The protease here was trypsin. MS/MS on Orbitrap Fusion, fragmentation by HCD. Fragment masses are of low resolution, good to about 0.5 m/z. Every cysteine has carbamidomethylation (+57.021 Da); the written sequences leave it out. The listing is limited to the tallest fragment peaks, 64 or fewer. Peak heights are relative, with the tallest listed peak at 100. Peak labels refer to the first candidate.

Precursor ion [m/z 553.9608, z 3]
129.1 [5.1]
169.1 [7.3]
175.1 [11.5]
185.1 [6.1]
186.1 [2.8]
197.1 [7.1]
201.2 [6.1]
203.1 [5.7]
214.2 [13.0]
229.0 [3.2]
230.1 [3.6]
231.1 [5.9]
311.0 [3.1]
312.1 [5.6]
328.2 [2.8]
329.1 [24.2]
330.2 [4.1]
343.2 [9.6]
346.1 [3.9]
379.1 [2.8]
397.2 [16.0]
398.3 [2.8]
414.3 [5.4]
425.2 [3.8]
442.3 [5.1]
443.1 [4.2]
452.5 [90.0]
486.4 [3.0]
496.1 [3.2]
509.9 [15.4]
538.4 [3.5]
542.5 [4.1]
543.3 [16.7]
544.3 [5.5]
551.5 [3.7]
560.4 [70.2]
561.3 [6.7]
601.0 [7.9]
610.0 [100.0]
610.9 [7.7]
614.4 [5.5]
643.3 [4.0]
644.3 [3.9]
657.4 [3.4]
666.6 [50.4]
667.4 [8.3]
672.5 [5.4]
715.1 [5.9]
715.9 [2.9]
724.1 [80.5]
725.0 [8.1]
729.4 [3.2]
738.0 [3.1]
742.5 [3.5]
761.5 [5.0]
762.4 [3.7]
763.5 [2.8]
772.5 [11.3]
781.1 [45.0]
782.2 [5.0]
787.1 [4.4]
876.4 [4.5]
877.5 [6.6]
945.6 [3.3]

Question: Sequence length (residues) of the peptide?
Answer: Number of residues: 15.

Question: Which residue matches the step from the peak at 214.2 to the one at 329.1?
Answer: The gap equals 114.9 and corresponds to aspartate (D), which has a residue mass of 115.0.

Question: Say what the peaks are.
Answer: y11++ 610.0, y8++ 452.5, y13++ 724.1, y10++ 560.4, y12++ 666.6, y14++ 781.1, b3 329.1, y9++ 509.9, b2 214.2, y1 175.1, b2-NH3 197.1, b4-NH3 425.2

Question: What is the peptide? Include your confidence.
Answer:
#1 VNDLVTDGSVSLRER - 99%

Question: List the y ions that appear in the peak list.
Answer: y1, y8, y9, y10, y11, y12, y13 and y14.

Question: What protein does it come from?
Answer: HlyD family secretion protein (HKX05_00065, A0A7Y7QWK0, Sphingomonas sanguinis), residues 181 to 195; number of other genes with the same peptide: 3.

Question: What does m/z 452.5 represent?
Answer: m/z 452.5 is assigned as y8++, that is, the last 8 residues (GSVSLRER), charge 2+.